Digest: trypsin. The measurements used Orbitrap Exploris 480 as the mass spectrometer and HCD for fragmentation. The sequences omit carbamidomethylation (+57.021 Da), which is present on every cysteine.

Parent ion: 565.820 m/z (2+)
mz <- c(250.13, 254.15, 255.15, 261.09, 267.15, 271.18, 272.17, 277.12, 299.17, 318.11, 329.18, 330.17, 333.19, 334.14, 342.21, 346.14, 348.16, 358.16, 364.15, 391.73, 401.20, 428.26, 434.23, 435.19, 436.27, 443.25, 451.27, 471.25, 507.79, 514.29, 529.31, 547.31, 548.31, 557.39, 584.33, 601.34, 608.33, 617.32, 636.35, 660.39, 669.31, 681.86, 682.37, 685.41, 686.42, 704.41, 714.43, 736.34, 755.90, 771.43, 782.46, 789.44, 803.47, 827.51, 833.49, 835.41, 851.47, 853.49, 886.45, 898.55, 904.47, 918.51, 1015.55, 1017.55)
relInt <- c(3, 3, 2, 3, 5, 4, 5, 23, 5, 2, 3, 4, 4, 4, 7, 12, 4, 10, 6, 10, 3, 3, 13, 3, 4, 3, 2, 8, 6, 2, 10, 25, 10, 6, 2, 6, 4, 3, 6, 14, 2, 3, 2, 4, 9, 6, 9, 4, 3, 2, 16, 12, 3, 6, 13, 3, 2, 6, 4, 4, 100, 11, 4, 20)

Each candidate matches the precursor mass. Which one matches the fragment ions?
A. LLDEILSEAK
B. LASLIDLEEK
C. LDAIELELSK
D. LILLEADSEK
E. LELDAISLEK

A, namely LLDEILSEAK.

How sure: firm
Peak assignments: 329.18 [y3-H2O+], 330.17 [y3-NH3+], 342.21 [b3+], 358.16 [internal LDE], 401.20 [internal LSEA], 434.23 [y4+], 443.25 [a4+], 471.25 [b4+], 547.31 [y5+], 584.33 [b5+], 660.39 [y6+], 771.43 [y7-H2O+], 789.44 [y7+], 886.45 [y8-H2O+], 904.47 [y8+], 1017.55 [y9+]